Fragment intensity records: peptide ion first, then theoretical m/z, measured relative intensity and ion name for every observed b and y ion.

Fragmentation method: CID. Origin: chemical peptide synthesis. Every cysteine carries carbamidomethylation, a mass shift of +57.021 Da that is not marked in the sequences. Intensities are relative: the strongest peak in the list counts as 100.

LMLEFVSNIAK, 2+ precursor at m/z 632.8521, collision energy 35
• 218.150;8 y2
• 245.132;30 b2
• 331.234;5 y3
• 358.216;12 b3
• 445.277;30 y4
• 487.258;22 b4
• 510.790;28 y9++
• 532.309;58 y5
• 576.310;6 y10++
• 733.395;27 b6
• 778.446;80 y7
• 820.427;11 b7
• 907.488;55 y8
• 934.470;3 b8
• 1020.572;100 y9
• 1047.554;11 b9
• 1118.591;12 b10
• 1151.613;3 y10

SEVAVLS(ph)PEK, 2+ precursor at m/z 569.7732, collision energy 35
• 217.082;43 b2
• 276.155;3 y2
• 316.150;38 b3
• 327.149;3 y5++
• 373.208;27 y3
• 376.683;3 y6++
• 387.187;30 b4
• 412.202;8 y7++
• 461.736;27 y8++
• 486.256;45 b5
• 526.257;16 y9++
• 540.207;100 y4
• 599.340;38 b6
• 653.291;79 y5
• 752.359;47 y6
• 766.338;6 b7
• 823.396;68 y7
• 922.465;54 y8
• 992.434;6 b9

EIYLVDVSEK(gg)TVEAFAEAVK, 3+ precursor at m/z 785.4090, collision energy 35
• 243.134;9 b2
• 246.181;3 y2
• 317.218;8 y3
• 332.687;1 y6++
• 406.197;6 b3
• 432.727;2 y8++
• 446.261;11 y4
• 482.261;7 y9++
• 517.298;20 y5
• 519.281;10 b4
• 532.785;4 y10++
• 618.350;16 b5
• 645.832;7 b10++
• 653.854;13 y11++
• 664.366;47 y6
• 696.356;27 b11++
• 718.375;18 y12++
• 733.377;10 b6
• 735.404;47 y7
• 745.891;9 b12++
• 761.891;35 y13++
• 810.412;5 b13++
• 811.425;14 y14++
• 832.445;25 b7
• 845.930;6 b14++
• 864.446;100 y8
• 868.939;52 y15++
• 918.473;58 y16++
• 919.477;95 b8
• 954.983;7 b16++
• 963.515;17 y9
• 975.015;49 y17++
• 1019.504;7 b17++
• 1055.023;40 b18++
• 1056.547;58 y18++
• 1064.562;14 y10
• 1104.557;4 b19++
• 1113.089;9 y19++
• 1290.658;1 b10
• 1306.700;1 y11
• 1490.774;1 b12

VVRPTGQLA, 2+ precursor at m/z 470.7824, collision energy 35
• 199.144;4 b2
• 203.139;7 y2
• 355.245;14 b3
• 369.716;6 b7++
• 371.714;14 y7++
• 426.259;100 b8++
• 452.298;5 b4
• 553.346;2 b5
• 586.320;13 y6
• 738.426;22 b7
• 742.421;10 y7